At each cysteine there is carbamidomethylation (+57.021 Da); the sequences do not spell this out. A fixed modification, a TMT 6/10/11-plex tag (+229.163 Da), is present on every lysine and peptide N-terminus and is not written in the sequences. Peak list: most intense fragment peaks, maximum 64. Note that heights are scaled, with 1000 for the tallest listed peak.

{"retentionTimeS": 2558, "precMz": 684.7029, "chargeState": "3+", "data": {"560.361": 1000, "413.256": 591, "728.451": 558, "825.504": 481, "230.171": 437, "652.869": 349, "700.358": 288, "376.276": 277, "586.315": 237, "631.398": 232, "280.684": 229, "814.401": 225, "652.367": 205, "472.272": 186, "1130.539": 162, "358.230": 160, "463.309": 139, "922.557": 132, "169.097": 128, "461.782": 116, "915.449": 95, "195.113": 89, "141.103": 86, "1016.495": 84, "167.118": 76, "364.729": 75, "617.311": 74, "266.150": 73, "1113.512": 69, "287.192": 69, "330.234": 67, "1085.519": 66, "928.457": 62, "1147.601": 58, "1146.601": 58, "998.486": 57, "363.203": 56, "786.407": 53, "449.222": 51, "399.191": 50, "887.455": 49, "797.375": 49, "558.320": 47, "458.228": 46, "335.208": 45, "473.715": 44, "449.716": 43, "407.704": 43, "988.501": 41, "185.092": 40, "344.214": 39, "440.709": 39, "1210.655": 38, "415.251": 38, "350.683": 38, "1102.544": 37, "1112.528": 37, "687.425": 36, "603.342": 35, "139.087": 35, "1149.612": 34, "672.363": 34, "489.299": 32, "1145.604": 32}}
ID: GANNNNTTNPPPAPSK - near certain, 99%
Theoretical neutral mass: 2051.0802 Da | Explained intensity: 81% | From protein: Glycine receptor subunit alpha-1 (Glra1, Q64018) | Residues: 392-407 | Taxon: Mus musculus | Precursor neutral mass: 2051.087 Da | Order taken from the database: none
Peak identities: PA-CO internal 141.103 | PP-CO internal 167.118 | PA internal 169.097 | PS internal 185.092 | PP internal 195.113 | tag ion 230.171 | PPA internal 266.150 | y3 2+ 280.684 | b1 287.192 | a2 330.234 | b2 358.230 | PPPA internal 363.203 | y5 2+ 364.729 | y1 376.276 | y6 2+ 413.256 | y7 2+ 461.782 | y2 463.309 | b3 472.272 | a4 558.320 | y3 560.361 | b4 586.315 | y4 631.398 | a5 672.363 | b5 700.358 | y5 728.451 | a6 786.407 | b6-NH3 797.375 | b6 814.401 | y6 825.504 | a7 887.455 | b7 915.449 | y7 922.557 | a8 988.501 | b8-H2O 998.486 | b8 1016.495 | a9 1102.544 | b9-H2O 1112.528 | b9-NH3 1113.512 | b9 1130.539

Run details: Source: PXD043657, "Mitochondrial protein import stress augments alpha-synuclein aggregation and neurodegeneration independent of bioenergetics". The sample is from Mus musculus. Sample conditions: material: spinal cord, Triton X-100 insoluble fraction; extract: 0.5% Triton X-100 insoluble fraction. The protease here was trypsin. Spectra from Orbitrap Fusion Lumos.